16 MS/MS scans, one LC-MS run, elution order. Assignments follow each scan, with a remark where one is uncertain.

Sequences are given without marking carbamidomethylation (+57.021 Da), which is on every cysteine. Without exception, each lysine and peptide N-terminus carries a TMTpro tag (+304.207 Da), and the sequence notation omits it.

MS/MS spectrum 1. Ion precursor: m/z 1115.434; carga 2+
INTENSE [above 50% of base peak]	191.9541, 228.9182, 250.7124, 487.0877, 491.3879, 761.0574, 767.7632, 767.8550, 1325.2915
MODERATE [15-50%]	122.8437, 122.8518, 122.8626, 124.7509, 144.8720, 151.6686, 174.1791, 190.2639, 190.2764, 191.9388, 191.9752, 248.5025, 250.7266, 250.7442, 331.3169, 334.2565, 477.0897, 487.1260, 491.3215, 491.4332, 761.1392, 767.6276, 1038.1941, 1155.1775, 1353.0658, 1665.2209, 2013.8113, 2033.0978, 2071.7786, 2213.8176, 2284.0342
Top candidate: no reliable match

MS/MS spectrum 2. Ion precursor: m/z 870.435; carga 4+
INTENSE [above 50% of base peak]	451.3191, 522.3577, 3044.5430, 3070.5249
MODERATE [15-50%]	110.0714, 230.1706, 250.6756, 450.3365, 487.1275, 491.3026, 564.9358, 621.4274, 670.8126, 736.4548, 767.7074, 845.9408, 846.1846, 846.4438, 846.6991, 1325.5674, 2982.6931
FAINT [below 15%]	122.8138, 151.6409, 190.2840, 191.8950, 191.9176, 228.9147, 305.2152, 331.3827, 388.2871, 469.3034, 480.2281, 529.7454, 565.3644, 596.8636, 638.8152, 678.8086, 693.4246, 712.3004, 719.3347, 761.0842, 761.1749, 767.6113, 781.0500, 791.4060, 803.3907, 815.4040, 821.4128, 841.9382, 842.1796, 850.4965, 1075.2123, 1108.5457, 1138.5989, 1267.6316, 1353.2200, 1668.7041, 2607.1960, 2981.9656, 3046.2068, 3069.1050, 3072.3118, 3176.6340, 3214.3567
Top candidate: unknown

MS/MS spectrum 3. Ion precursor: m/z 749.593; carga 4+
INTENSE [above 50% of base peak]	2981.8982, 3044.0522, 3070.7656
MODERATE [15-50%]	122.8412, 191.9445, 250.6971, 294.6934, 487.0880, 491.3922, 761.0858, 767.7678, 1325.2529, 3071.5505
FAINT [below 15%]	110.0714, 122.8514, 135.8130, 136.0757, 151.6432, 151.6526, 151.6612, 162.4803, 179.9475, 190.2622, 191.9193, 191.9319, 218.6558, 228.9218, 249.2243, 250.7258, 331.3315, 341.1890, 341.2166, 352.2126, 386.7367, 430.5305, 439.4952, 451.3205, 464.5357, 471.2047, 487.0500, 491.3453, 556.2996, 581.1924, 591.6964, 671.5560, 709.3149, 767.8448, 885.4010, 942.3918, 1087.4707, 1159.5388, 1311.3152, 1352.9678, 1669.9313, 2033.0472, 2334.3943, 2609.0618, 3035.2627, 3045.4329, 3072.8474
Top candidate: DCEYSQISTHSSSPMES(+79.97)PHK
Assignment confidence: unlikely
Other possibilities: DCEYSQISTHSSS(+79.97)PMESPHK, unlikely; DCEYSQIS(+79.97)THSSSPMESPHK, unlikely; DCEYSQISTHS(+79.97)SSPMESPHK, unlikely
The site of the modification is ambiguous.
Matched peaks for the first candidate:
* 451.3205 = y1+
* 294.6934 = y2++
* 709.3149 = b3+
* 1087.4707 = b6+
* 556.2996 = y7-H3PO4++
* 1159.5388 = y18-H3PO4++
* 885.4010 = b13-NH3++
* 110.0714 = immonium H
* 136.0757 = immonium Y

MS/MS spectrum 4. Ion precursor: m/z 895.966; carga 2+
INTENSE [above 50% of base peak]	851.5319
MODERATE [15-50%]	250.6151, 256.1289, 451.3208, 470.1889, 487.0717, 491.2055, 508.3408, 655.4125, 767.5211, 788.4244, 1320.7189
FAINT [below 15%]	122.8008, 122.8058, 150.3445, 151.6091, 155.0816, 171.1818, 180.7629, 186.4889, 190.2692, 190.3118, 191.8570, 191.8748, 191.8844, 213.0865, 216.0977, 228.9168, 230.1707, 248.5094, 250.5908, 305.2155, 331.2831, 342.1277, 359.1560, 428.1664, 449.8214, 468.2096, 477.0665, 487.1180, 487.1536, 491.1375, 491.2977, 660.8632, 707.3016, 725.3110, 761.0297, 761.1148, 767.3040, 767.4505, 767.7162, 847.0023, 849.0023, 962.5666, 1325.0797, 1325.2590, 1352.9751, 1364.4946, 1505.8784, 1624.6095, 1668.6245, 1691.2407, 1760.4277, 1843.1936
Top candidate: not identified

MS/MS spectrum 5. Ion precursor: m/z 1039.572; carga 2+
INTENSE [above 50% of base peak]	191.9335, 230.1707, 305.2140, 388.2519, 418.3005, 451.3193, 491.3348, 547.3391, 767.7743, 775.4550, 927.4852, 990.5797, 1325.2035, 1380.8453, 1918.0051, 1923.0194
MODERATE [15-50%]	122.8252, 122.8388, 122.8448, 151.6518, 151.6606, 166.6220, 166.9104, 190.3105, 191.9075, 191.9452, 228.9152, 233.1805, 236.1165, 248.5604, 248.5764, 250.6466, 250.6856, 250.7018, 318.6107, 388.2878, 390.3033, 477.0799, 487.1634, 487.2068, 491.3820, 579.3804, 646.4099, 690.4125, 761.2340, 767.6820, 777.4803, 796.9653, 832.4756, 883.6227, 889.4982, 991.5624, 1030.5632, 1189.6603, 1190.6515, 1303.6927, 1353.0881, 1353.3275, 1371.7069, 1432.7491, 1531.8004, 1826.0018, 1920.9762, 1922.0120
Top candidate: LEVEGGPGEQAQQK
Assignment confidence: confident
Chemical formula: C77[13C]14H150N20[15N]4O30 | Calculated mass: 2077.1301 Da
Matched peaks:
* 451.3193 = y1+
* 579.3804 = y2+
* 1189.6603 = y8+
* 1303.6927 = y10+
* 1432.7491 = y11+
* 1531.8004 = y12+
* 418.3005 = b1+
* 547.3391 = b2+
* 646.4099 = b3+
* 775.4550 = b4+
* 832.4756 = b5+
* 889.4982 = b6+
* 1371.7069 = b11+
* 690.4125 = y3-NH3+
* 390.3033 = a1+
* 1030.5632 = parent-H2O++
* 305.2140 = whole tag

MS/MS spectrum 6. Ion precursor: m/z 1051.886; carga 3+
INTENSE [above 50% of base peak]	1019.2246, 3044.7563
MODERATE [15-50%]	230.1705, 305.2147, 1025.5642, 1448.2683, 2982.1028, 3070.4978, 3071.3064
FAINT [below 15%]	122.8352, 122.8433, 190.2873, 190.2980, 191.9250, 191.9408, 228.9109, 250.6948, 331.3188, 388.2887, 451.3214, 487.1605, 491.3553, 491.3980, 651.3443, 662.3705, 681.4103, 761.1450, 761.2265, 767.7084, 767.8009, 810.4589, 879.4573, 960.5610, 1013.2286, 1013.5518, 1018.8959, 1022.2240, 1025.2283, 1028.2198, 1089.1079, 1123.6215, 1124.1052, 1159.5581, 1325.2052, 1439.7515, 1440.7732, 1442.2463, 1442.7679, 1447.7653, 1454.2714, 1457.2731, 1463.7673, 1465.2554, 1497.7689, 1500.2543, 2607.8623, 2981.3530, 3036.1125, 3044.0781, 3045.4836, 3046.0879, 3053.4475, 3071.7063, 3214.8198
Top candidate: NYS(+79.97)LDEEKKEDETEK
Assignment confidence: likely
Matched peaks:
* 451.3214 = y1+
* 681.4103 = y3+
* 810.4589 = y4+
* 1089.1079 = y10++
* 651.3443 = b3-H3PO4+
* 879.4573 = b5-H3PO4+
* 1123.6215 = b11-H3PO4++
* 1019.2246 = parent-H3PO4+++
* 305.2147 = whole tag

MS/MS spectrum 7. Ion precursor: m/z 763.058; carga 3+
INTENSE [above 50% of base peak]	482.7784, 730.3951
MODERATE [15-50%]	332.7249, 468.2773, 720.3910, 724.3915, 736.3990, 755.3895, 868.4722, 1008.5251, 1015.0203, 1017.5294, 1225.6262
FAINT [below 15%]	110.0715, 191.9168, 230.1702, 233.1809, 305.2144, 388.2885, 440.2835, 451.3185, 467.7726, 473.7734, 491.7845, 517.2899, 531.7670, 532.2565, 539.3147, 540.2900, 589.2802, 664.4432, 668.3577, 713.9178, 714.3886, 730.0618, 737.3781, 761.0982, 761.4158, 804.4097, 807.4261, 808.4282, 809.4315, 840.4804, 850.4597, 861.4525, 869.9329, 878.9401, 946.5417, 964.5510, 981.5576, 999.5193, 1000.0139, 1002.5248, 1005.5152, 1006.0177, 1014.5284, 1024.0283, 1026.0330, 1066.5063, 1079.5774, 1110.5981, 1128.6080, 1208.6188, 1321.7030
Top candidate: YAESILENGS(+79.97)SSGRK with an M+1 precursor
Assignment confidence: probable
Chemical formula: C82[13C]14H159N22[15N]4O35P | Calculated mass: 2285.1550 Da
Matched peaks:
* 451.3185 = y1+
* 664.4432 = y3+
* 332.7249 = y3++
* 531.7670 = y7++
* 468.2773 = b1+
* 539.3147 = b2+
* 668.3577 = b3+
* 755.3895 = b4+
* 868.4722 = b5+
* 981.5576 = b6+
* 1110.5981 = b7+
* 964.5510 = y7-H3PO4+
* 482.7784 = y7-H3PO4++
* 737.3781 = b4-H2O+
* 850.4597 = b5-H2O+
* 440.2835 = a1+
* 840.4804 = a5+
* 730.0618 = parent-H3PO4+++
* 305.2144 = whole tag
* 730.3951 = parent-H3PO4+++ 13C

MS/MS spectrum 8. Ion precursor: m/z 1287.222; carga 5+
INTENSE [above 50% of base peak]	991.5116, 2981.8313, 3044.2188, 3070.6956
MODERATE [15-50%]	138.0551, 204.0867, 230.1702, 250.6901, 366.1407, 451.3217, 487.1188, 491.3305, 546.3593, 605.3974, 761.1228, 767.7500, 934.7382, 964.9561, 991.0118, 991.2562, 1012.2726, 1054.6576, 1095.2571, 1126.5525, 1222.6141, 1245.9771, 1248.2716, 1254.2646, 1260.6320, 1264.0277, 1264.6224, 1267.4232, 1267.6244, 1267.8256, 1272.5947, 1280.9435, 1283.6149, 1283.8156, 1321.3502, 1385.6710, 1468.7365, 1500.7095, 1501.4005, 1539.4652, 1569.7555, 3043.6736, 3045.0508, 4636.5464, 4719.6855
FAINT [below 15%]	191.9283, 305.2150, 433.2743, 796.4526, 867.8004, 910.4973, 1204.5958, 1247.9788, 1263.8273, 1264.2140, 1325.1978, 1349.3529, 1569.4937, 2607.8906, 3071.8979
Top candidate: no confident match

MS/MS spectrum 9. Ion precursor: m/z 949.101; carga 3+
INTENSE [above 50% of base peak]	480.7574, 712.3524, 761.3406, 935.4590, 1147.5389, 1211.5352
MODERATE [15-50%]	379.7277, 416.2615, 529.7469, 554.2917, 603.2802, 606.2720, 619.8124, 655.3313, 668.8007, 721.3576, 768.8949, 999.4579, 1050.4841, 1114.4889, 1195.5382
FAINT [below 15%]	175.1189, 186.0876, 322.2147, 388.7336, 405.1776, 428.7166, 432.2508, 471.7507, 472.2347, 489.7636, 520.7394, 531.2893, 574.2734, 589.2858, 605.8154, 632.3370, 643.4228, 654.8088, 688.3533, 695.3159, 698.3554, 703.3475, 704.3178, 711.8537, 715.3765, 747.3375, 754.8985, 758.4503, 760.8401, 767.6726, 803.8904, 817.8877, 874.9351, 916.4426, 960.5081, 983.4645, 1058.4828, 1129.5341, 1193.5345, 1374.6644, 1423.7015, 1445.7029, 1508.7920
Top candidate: none found

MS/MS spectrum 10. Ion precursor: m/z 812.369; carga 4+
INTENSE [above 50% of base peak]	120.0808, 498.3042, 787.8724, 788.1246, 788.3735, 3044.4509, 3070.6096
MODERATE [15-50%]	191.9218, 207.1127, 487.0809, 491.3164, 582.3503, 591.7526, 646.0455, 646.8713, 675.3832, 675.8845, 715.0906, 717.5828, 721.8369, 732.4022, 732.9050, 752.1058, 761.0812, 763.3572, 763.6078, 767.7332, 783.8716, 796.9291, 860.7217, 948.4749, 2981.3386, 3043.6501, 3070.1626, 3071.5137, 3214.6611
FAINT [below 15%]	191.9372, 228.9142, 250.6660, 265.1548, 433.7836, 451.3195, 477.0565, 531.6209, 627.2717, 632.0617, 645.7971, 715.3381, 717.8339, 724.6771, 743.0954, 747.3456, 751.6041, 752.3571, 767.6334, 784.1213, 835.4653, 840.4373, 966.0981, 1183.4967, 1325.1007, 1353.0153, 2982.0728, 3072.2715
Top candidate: no peptide assigned

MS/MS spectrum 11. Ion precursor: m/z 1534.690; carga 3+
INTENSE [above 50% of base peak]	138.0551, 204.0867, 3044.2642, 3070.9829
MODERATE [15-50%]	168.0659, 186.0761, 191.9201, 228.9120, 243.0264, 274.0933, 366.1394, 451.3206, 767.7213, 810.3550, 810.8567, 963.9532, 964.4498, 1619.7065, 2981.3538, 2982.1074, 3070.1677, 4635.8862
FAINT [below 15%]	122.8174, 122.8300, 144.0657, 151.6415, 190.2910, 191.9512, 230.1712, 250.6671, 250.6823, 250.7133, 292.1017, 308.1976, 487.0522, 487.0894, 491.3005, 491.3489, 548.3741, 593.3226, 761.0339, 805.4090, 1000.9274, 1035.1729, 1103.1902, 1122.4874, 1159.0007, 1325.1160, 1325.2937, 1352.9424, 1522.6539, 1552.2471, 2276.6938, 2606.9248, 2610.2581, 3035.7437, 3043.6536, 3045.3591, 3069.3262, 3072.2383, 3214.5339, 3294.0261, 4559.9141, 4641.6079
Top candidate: no reliable match

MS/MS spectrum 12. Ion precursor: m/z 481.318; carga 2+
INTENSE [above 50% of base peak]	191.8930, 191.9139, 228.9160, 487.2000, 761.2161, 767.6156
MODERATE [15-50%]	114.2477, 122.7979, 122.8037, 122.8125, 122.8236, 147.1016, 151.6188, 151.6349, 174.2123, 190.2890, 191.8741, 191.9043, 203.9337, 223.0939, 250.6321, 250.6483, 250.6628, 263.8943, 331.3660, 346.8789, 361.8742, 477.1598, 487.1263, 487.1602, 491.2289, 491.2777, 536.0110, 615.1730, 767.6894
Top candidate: no confident match

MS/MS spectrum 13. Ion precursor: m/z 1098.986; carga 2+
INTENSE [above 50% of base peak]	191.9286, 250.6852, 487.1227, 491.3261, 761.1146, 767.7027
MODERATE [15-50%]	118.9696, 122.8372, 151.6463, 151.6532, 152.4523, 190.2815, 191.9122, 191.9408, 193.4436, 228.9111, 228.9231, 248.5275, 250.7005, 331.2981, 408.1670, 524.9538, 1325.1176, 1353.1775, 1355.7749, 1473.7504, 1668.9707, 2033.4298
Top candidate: no reliable match

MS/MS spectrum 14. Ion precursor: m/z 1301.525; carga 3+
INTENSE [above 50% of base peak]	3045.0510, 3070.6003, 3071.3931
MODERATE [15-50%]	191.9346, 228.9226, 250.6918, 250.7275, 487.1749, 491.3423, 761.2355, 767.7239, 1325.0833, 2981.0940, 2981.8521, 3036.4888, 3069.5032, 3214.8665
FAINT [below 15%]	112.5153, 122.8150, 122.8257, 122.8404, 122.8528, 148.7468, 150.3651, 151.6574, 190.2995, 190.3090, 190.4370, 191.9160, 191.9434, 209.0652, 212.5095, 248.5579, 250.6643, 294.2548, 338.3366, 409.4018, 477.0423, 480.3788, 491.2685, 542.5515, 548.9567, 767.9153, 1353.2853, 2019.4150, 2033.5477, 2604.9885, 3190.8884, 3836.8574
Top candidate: no confident match

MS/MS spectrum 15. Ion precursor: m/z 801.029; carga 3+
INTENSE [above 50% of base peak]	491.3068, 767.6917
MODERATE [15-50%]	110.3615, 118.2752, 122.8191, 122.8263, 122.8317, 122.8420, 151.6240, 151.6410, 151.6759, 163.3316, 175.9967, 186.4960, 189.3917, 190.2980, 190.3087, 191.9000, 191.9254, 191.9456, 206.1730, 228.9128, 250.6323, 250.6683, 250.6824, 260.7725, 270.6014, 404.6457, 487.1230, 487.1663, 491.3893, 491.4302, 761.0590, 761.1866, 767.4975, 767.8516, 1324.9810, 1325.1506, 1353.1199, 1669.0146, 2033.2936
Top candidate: unknown

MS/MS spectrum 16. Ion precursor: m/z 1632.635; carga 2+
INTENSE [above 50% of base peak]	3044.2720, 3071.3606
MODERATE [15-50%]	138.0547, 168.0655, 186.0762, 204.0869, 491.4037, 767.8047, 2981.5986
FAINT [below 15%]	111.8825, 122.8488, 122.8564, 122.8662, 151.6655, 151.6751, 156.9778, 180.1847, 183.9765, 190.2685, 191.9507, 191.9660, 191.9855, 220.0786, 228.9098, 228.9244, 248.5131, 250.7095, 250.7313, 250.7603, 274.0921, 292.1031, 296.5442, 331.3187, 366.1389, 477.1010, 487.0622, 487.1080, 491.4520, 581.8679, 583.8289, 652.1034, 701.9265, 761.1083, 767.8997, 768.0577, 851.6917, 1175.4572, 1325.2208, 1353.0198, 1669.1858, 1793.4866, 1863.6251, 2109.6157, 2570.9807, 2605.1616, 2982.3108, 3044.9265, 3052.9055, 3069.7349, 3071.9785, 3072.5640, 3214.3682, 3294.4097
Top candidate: no reliable match

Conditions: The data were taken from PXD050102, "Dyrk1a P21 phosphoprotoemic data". The biological material was derived from Mus musculus. Digestion enzyme: trypsin. MS/MS on Orbitrap Fusion, fragmentation by HCD.